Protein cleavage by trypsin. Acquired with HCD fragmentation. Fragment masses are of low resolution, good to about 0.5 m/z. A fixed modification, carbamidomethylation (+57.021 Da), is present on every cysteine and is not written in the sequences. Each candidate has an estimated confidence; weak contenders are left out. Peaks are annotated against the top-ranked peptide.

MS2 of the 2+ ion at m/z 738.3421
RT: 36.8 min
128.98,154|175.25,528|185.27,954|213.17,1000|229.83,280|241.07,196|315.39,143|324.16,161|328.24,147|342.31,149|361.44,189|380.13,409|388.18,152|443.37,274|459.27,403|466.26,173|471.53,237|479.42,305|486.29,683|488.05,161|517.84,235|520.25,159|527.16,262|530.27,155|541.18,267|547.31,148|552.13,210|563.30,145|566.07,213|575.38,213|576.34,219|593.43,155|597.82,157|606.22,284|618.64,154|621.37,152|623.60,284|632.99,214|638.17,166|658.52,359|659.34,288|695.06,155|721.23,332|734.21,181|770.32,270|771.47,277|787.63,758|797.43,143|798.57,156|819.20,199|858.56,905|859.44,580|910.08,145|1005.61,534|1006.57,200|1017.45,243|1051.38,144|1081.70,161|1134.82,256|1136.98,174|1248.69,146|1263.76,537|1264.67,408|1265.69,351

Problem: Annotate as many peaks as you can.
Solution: 175.25 y1+ | 185.27 a2+ | 213.17 b2+ | 342.31 b3+ | 443.37 a4+ | 471.53 b4+ | 486.29 y4+ | 618.64 b5+ | 658.52 y6+ | 787.63 y7+ | 858.56 y8+ | 859.44 y8+ M+1 | 1005.61 y9+ | 1006.57 y9+ M+1 | 1134.82 y10+ | 1263.76 y11+ | 1264.67 y11+ M+1

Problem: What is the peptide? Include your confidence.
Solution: IVEEFAEGDHSSR [99%]